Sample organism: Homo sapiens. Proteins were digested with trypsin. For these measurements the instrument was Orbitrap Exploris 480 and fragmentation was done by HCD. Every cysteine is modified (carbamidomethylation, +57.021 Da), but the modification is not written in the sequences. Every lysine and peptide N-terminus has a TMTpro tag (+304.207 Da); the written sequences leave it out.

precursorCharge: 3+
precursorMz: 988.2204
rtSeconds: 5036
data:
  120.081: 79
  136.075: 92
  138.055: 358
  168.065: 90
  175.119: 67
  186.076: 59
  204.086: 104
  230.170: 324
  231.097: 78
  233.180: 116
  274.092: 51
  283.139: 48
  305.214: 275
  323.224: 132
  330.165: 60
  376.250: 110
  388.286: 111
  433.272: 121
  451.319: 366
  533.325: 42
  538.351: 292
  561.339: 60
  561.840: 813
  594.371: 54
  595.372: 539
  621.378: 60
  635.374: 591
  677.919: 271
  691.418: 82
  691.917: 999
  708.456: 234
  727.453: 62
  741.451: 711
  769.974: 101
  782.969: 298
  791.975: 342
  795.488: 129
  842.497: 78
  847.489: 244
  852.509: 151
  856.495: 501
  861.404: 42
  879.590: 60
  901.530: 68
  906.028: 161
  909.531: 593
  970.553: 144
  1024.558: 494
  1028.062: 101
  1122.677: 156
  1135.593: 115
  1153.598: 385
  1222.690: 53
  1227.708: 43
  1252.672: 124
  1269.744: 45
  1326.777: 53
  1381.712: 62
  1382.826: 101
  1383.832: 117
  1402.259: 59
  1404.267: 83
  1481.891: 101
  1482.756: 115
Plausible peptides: unknown